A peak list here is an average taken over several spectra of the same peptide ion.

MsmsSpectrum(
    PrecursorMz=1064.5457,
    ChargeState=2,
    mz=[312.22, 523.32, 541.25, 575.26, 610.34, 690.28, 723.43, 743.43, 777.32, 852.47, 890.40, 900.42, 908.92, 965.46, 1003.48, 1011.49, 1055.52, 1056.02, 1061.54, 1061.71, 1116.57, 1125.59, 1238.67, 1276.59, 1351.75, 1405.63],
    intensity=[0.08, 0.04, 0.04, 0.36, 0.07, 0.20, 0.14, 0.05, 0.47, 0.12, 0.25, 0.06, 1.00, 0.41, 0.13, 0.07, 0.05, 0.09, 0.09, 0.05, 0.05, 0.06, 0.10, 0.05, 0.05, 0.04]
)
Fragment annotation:
- 575.26: y5
- 690.28: y6
- 777.32: y7
- 890.40: y8
- 1003.48: y9
- 1116.57: y10
- 1276.59: y11
- 1405.63: y12
- 908.92: y16^2+
- 965.46: y17^2+
- 312.22: b3
- 523.32: b5
- 610.34: b6
- 723.43: b7
- 852.47: b8
- 1125.59: b10
- 1238.67: b11
- 1351.75: b12
- 900.42: y16-NH3^2+
- 1055.52: parent-H2O^2+
- 1056.02: parent-NH3^2+
- 541.25: int(PNSLE)
ID: VVLPNSLEC[Carbamidomethyl]LLISDPDTDK (0.99)
Elemental formula: C92H154N22O33S; Intensity explained: 94%; Bond coverage: 12 of 18; Stretches of unproven order: P4-N5, P15-K19

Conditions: Sampled organism(s): Zea mays. Peptides were fragmented with CID.